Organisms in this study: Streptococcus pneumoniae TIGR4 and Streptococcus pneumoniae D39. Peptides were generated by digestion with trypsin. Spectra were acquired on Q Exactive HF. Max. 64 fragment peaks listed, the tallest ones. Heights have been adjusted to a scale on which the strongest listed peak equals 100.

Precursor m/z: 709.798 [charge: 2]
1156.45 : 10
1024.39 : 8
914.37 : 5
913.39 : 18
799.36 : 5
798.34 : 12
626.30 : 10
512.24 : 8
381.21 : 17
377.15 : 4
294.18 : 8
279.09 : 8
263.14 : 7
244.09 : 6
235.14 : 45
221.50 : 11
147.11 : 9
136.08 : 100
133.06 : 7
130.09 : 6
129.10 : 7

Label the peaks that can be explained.
y1 +K = 147.11; y2 +F = 294.18; y3 +S = 381.21; y4 +M = 512.24; y5 +N = 626.30; y7 +GD = 798.34; y10 +DQD = 1156.45; b2 +VY = 263.14; y1-H2O = 129.10; y1-NH3 = 130.09; y9-NH3 = 1024.39; a2 = 235.14; int DQ = 244.09; imm. Y = 136.08

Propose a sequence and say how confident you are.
{"VYDQDGDNMSFK": "99%"}

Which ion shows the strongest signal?
Ion imm. Y is the peak at m/z 136.08: the immonium ion of tyrosine.

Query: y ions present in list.
y1, y2, y3, y4, y5, y7 and y10.

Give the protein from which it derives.
Alanine--tRNA ligase (alaS, Q04JW5, Streptococcus pneumoniae), residues 267 to 278.